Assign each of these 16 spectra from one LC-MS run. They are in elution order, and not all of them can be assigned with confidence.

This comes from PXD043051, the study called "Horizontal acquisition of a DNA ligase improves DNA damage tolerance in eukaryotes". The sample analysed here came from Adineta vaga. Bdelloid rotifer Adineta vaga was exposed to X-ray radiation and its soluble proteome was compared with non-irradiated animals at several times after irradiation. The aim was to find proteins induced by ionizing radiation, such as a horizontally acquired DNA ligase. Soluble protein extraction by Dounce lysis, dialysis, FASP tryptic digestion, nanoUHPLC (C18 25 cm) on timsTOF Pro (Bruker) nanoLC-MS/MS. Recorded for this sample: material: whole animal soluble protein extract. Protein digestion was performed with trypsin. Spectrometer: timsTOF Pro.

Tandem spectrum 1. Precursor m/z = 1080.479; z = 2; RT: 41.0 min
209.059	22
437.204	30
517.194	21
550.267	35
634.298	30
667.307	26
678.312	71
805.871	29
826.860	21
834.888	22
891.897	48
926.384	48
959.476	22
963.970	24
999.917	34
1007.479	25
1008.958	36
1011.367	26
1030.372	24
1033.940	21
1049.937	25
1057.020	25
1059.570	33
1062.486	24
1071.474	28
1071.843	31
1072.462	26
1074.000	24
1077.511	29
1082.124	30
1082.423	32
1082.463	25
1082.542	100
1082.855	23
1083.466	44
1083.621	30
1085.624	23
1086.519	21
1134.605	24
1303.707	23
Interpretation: YVDDK[Carbamidomethyl]GQQMIDMEC[Carbamidomethyl]GSVK - 10% or YVDD[Carbamidomethyl]KGQQMIDMEC[Carbamidomethyl]GSVK - 10% or YVDDKGQQM[Carbamidomethyl]IDMEC[Carbamidomethyl]GSVK - 5%
Peak assignments, taking the likeliest candidate: 550.267 = y5 | 678.312 = b5 | 891.897 = y15^2+ | 1071.474 = precursor-H2O^2+

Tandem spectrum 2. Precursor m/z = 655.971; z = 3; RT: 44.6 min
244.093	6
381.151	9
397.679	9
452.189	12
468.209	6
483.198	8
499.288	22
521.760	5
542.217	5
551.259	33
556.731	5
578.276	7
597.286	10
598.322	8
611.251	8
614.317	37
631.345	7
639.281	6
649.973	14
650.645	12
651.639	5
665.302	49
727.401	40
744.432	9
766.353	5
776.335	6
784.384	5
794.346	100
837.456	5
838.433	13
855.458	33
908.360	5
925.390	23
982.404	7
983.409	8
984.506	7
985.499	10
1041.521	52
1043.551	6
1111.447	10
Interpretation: no reliable match

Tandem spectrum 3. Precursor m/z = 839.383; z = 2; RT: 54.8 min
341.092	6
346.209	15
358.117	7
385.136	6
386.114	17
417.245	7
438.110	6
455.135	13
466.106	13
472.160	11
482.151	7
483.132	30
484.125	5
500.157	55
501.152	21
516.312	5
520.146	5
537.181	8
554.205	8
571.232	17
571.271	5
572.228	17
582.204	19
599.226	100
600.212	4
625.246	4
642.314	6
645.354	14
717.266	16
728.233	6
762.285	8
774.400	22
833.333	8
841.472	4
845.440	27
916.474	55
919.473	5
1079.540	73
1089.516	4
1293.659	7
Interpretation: C[Carbamidomethyl]N[Ammonia-loss]QNVYAAEEVAAAGK - 35% or C[Carbamidomethyl]NQ[Ammonia-loss]NVYAAEEVAAAGK - 25% or C[Carbamidomethyl]NQN[Ammonia-loss]VYAAEEVAAAGK - 10%
Peak assignments, taking the likeliest candidate: 346.209 = y4 | 358.117 = a3 | 386.114 = b3 | 417.245 = y5 | 472.160 = a4 | 482.151 = b4-H2O | 483.132 = b4-NH3 | 500.157 = b4 | 516.312 = y6 | 571.232 = a5 | 582.204 = b5-NH3 | 599.226 = b5 | 645.354 = y7 | 762.285 = b6 | 774.400 = y8 | 833.333 = b7 | 845.440 = y9 | 916.474 = y10 | 1079.540 = y11

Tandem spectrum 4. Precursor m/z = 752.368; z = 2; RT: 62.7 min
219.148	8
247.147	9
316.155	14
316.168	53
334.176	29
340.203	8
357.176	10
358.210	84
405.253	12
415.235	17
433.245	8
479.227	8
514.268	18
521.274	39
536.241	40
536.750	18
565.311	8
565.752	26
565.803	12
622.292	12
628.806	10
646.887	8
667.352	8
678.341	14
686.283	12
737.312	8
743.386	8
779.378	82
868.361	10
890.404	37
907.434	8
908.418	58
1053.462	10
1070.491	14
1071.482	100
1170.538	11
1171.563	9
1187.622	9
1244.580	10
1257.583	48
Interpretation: FVSVYEQ[Ammonia-loss]FYPGGK - 75%
Peak assignments: 219.148 = a2 | 247.147 = b2 | 316.168 = b3-H2O | 334.176 = b3 | 358.210 = y4 | 405.253 = a4 | 415.235 = b4-H2O | 433.245 = b4 | 521.274 = y5 | 536.241 = y9^2+ | 779.378 = y7 | 890.404 = y8-H2O | 908.418 = y8 | 1053.462 = y9-H2O | 1071.482 = y9 | 1170.538 = y10 | 1257.583 = y11

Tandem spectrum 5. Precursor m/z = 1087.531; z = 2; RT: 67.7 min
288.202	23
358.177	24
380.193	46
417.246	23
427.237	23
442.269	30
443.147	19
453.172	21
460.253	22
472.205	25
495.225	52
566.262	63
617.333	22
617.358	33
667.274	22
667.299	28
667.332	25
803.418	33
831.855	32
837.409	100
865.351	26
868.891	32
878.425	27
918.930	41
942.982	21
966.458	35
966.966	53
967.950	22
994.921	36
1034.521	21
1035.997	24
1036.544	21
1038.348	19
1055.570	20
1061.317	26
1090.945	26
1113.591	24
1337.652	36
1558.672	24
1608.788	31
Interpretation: none found

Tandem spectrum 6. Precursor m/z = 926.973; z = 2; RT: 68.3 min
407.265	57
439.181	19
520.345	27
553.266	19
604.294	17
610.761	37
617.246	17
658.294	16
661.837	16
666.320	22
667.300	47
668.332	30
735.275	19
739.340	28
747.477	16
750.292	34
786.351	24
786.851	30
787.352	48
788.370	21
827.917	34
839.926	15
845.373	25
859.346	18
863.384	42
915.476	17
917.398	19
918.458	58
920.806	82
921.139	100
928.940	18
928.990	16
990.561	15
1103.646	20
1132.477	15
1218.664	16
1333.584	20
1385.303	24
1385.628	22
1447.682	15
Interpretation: KFD[Methyl]DDDINENIIFIK - 25% or KFDD[Methyl]DDINENIIFIK - 25% or KFDDD[Methyl]DINENIIFIK - 25% or K[Methyl]FDDDDINENIIFIK - 5%
Peak assignments, taking the likeliest candidate: 407.265 = y3 | 520.345 = y4 | 610.761 = b10^2+ | 617.246 = b5-H2O | 658.294 = b11-H2O^2+ | 667.300 = b11^2+ | 747.477 = y6 | 750.292 = b6 | 788.370 = b13-H2O^2+ | 845.373 = b7-H2O | 863.384 = b7 | 918.458 = precursor-NH3^2+ | 990.561 = y8 | 1103.646 = y9 | 1218.664 = y10 | 1333.584 = b11

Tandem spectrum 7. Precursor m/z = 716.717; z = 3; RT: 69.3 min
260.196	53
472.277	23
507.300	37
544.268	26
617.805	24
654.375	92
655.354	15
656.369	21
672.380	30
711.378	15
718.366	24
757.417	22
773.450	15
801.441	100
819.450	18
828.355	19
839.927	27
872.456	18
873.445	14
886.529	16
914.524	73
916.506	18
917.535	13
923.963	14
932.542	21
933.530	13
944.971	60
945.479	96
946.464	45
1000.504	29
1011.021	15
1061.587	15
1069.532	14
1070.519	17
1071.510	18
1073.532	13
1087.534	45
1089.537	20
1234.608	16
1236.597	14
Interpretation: unknown

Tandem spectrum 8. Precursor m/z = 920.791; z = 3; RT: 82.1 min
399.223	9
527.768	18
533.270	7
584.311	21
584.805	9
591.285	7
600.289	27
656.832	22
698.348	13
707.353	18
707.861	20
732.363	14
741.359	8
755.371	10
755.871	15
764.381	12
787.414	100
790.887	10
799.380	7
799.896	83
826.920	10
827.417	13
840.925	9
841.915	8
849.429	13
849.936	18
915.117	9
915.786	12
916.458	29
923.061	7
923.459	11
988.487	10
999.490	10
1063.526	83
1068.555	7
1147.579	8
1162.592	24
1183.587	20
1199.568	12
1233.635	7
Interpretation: AYH[Carbamidomethyl]EQLTVAEITNAVFEPANQMVK - 30% or AYHE[Carbamidomethyl]QLTVAEITNAVFEPANQMVK - 5%
Peak assignments, taking the likeliest candidate: 591.285 = b10-H2O^2+ | 600.289 = b10^2+ | 656.832 = b11^2+ | 698.348 = b12-H2O^2+ | 707.353 = b12^2+ | 707.861 = b12^2+ isotope | 755.371 = b13-H2O^2+ | 755.871 = b13-NH3^2+ | 764.381 = b13^2+ | 787.414 = y7 | 790.887 = b14-H2O^2+ | 799.380 = b6 | 799.896 = b14^2+ | 849.429 = b15^2+ | 849.936 = b15^2+ isotope | 915.117 = precursor-NH3^3+ | 916.458 = y8 | 999.490 = b8 | 1063.526 = y9 | 1162.592 = y10 | 1183.587 = b21-H2O^2+ | 1199.568 = b10 | 1233.635 = y11

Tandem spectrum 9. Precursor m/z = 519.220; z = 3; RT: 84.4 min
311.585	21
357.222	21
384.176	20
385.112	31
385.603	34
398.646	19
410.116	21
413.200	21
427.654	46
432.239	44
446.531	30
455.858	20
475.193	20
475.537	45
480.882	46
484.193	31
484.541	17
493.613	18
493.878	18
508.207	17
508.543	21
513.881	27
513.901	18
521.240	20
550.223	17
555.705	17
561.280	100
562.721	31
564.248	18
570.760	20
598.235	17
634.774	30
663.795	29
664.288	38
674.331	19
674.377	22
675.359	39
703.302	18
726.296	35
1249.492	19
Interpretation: no confident match

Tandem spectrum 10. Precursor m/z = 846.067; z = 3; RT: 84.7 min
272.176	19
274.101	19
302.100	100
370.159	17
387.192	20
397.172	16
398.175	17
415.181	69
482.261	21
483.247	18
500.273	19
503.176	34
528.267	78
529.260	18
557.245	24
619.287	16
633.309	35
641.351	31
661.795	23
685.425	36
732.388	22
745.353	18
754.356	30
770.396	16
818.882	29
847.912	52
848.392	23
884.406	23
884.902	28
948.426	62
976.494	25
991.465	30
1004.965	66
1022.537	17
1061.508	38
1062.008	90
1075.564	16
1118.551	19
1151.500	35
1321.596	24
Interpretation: unidentified

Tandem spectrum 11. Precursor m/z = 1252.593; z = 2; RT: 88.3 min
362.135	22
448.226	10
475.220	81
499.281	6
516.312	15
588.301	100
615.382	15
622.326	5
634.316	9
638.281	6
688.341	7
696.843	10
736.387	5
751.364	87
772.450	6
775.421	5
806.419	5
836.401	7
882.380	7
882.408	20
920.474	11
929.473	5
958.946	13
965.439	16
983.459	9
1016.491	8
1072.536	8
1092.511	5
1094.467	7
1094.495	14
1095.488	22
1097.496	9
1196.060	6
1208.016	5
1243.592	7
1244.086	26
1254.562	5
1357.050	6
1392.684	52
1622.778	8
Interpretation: [Formyl]-GFEIIYMTEPIDEYC[Carbamidomethyl]VQQLK - 90%
Peak assignments: 362.135 = b3 | 475.220 = b4 | 499.281 = y4-NH3 | 516.312 = y4 | 588.301 = b5 | 615.382 = y5 | 688.341 = y11-NH3^2+ | 696.843 = y11^2+ | 751.364 = b6 | 775.421 = y6 | 882.408 = b7 | 958.946 = y15^2+ | 965.439 = b8-H2O | 983.459 = b8 | 1094.495 = b9-H2O | 1243.592 = precursor-H2O^2+ | 1244.086 = precursor-NH3^2+ | 1392.684 = y11 | 1622.778 = y13

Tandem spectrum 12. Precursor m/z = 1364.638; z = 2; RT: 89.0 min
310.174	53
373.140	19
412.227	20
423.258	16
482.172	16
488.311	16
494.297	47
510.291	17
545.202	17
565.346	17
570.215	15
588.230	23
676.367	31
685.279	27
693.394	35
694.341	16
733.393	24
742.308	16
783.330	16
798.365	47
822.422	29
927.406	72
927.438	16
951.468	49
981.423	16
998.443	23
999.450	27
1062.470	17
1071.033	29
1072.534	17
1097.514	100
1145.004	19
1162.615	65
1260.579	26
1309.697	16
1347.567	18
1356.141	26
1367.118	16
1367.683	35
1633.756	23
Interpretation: no confident match

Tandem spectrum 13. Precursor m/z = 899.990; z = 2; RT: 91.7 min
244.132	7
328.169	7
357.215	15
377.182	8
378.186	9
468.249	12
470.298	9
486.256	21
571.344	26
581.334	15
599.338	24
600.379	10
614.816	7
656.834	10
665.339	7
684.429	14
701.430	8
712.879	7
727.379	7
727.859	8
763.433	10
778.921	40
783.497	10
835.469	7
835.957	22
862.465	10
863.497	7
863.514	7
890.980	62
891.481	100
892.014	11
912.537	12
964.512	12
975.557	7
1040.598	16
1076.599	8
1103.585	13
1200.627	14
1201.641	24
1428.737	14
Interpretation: ELKDIC[Carbamidomethyl]QEVLTLLD[Dehydrated]K - 90%
Peak assignments: 244.132 = y2 | 357.215 = y3 | 468.249 = b4-H2O | 470.298 = y4 | 486.256 = b4 | 571.344 = y5 | 581.334 = b5-H2O | 599.338 = b5 | 614.816 = b10^2+ | 665.339 = b11^2+ | 684.429 = y6 | 712.879 = b12-H2O^2+ | 778.921 = y13^2+ | 783.497 = y7 | 835.469 = y14^2+ | 890.980 = precursor-H2O^2+ | 891.481 = precursor-H2O^2+ isotope | 912.537 = y8 | 1040.598 = y9 | 1200.627 = y10 | 1428.737 = y12

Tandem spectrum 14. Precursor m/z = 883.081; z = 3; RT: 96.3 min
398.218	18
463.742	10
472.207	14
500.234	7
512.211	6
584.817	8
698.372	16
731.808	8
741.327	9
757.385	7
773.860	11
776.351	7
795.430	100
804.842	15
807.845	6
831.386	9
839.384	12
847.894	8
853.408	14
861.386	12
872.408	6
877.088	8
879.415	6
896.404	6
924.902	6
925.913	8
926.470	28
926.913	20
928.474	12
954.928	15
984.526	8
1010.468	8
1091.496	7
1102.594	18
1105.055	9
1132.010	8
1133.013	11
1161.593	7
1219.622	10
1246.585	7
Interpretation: GVDLDQLLDLNTEQLM[Oxidation]PLLHC[Carbamidomethyl]R + a calcium ion in place of two protons (+37.947 Da) (site open) - 35% or GVDLDQLLDLNTEQLM[Oxidation]PLIHC[Carbamidomethyl]R, carrying a calcium ion in place of two protons (+37.947 Da) at an undetermined site - 5%
Peak assignments, taking the likeliest candidate: 398.218 = y6^2+ | 472.207 = y3 | 500.234 = b5 | 698.372 = y5 | 795.430 = y6 | 831.386 = y13-NH3^2+ | 877.088 = precursor-H2O^3+ | 1010.468 = y16^2+ | 1132.010 = y18^2+

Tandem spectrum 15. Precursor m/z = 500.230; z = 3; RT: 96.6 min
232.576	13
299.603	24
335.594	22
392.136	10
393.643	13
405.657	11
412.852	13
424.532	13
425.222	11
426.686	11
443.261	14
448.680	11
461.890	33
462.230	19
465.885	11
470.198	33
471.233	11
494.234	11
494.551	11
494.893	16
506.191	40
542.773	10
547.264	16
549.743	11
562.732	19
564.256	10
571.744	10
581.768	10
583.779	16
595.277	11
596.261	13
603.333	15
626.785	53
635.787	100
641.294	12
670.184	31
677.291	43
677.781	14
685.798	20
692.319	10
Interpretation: DIC[Carbamidomethyl]QDILDLLDK plus a calcium ion in place of two protons (+37.947 Da), site not determined - 40%
Peak assignments: 461.890 = y11^3+ | 494.234 = precursor-H2O^3+ | 494.551 = precursor-NH3^3+ | 547.264 = y9-NH3^2+ | 603.333 = y5 | 626.785 = y10-H2O^2+ | 635.787 = y10^2+ | 670.184 = b5 | 692.319 = y11^2+

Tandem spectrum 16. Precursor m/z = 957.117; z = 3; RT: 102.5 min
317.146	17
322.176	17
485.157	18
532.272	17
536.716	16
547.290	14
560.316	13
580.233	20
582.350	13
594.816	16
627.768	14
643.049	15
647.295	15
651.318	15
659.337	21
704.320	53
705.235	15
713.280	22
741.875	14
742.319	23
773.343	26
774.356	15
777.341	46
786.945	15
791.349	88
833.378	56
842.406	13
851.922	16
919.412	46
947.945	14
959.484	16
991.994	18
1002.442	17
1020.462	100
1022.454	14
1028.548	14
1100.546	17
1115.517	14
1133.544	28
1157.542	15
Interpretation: DN[Ammonia-loss]NGTIDFTEFMLAIALTQSGDLDER - 20% or DNN[Ammonia-loss]GTIDFTEFMLAIALTQSGDLDER - 20%
Peak assignments, taking the likeliest candidate: 317.146 = TQS internal | 485.157 = b5 | 532.272 = y4 | 580.233 = b6-H2O | 647.295 = y5 | 659.337 = y12^2+ | 704.320 = y6 | 713.280 = b7 | 773.343 = y7-H2O | 791.349 = y7 | 919.412 = y8 | 1002.442 = y9-H2O | 1020.462 = y9 | 1115.517 = y10-H2O | 1133.544 = y10